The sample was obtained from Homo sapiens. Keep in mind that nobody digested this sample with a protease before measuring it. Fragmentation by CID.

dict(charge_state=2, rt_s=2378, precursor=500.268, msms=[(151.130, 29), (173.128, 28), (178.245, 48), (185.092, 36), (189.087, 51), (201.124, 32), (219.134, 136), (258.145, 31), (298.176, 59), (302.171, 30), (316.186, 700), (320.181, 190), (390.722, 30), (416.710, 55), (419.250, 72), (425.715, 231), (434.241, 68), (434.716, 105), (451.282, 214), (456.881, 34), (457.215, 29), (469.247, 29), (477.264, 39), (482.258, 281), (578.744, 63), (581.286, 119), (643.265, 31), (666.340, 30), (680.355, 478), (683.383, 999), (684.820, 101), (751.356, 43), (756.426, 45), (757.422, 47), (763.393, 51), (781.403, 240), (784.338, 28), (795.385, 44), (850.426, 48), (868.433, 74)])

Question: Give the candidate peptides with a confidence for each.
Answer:
* IHQAMVTSL (near certain, 99%)

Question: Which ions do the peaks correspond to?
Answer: 201.124 = y2-18, 219.134 = y2, 302.171 = y3-18, 320.181 = y3, 419.250 = y4, 425.715 = b8-18(2+), 434.716 = b8(2+), 581.286 = b5, 680.355 = b6, 763.393 = b7-18, 781.403 = b7, 850.426 = b8-18, 868.433 = b8